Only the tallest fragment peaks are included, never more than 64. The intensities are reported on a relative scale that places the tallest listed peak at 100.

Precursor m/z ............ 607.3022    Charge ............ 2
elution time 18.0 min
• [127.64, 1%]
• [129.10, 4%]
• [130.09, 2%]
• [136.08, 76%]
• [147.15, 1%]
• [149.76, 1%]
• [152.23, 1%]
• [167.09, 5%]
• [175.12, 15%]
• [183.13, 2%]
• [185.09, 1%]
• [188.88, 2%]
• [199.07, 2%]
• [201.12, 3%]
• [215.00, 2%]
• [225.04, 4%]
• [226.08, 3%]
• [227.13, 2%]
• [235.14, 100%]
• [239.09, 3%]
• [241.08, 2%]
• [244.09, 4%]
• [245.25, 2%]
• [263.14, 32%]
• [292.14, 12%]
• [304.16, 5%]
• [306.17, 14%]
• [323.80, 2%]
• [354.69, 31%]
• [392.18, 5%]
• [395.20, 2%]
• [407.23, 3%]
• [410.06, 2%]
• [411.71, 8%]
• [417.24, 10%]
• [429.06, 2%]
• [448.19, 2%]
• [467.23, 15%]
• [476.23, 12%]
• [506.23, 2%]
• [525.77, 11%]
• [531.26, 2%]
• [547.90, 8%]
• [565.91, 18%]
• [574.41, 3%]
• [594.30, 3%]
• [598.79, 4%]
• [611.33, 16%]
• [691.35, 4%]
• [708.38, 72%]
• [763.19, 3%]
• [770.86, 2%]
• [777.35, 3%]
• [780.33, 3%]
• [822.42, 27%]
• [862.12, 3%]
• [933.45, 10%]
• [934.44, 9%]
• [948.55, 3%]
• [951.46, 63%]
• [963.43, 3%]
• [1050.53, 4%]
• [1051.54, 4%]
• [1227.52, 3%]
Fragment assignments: Y immonium (136.08), y1 (175.12), internal-EN-H2O (226.08), a2 (235.14), internal-EN (244.09), b2 (263.14), internal-PH[Carbamidomethyl] (292.14), y2 (304.16), y4^2 (306.17), y5^2 (354.69), b3 (392.18), y6^2 (411.71), y3 (417.24), y7-H2O^2 (467.23), y7^2 (476.23), b4 (506.23), y8^2 (525.77), y4-NH3 (594.30), p-NH3^2 (598.79), y4 (611.33), y5-NH3 (691.35), y5 (708.38), b6-NH3 (780.33), y6 (822.42), y7-H2O (933.45), y7-NH3 (934.44), y7 (951.46), y8 (1050.53), y8+i (1051.54)
Peptide call: YVENPH[Carbamidomethyl]IER - 90%
Precursor mass error: +0.9 ppm
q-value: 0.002

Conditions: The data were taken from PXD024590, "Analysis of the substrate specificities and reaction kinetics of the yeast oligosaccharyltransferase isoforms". Source organism: Saccharomyces cerevisiae. Sample conditions: strain: BY4742 derivative; material: purified oligosaccharyltransferase complex; genotype: OST3 complex only (ost6 deletion, OST3 overexpression, OST4-1D4 tag); extract: tryptic peptides, EndoH deglycosylated. enzyme=trypsin. Spectra from Q Exactive, fragmentation method HCD.